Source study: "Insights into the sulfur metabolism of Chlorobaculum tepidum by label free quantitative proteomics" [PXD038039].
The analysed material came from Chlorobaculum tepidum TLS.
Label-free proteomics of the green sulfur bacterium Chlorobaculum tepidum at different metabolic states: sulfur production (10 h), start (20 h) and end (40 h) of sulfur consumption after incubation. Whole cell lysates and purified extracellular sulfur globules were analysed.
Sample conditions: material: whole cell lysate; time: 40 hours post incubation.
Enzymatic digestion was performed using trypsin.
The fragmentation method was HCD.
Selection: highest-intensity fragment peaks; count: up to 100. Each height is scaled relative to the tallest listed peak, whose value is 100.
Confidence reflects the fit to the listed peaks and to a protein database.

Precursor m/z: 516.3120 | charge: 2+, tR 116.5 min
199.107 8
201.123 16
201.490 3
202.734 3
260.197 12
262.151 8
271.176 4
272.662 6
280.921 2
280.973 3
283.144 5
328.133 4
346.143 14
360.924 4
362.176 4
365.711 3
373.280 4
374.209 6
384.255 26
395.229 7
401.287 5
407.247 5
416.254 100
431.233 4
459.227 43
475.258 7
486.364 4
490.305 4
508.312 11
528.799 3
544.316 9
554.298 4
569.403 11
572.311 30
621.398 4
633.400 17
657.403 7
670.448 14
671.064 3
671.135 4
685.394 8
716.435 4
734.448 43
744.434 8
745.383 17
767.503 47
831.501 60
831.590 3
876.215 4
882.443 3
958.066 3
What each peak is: y2 +IK 260.197, y3 +I 373.280, y4 +L 486.364, y5 +M[Oxidation] 633.400, y6 +T 734.448, y7 +P 831.501, y7^2 416.254, b2 +SI 201.123, y5-CH4SO 569.403, y6-CH4SO 670.448, y6-H2O 716.435, y7-CH4SO 767.503, y7-CH4SO^2 384.255, y7-H2O^2 407.247, internal PT 199.107, internal PTM[Oxidation]-H2O 328.133, internal PTM[Oxidation] 346.143, internal TM[Oxidation]L 362.176, internal M[Oxidation]LI 374.209, internal IPTM[Oxidation] 459.227, internal TM[Oxidation]LI 475.258, internal PTM[Oxidation]LI 572.311, internal PTM[Oxidation]LII 685.394
Peptide: SIPTM[Oxidation]LIIK 99%
Formula: C47H86N10O13S; Precursor mass error: -0.2 ppm; Share of listed intensity explained: 77%; Protein match: Thioredoxin 2 (trx2, Q8KE49); Residues: 75-83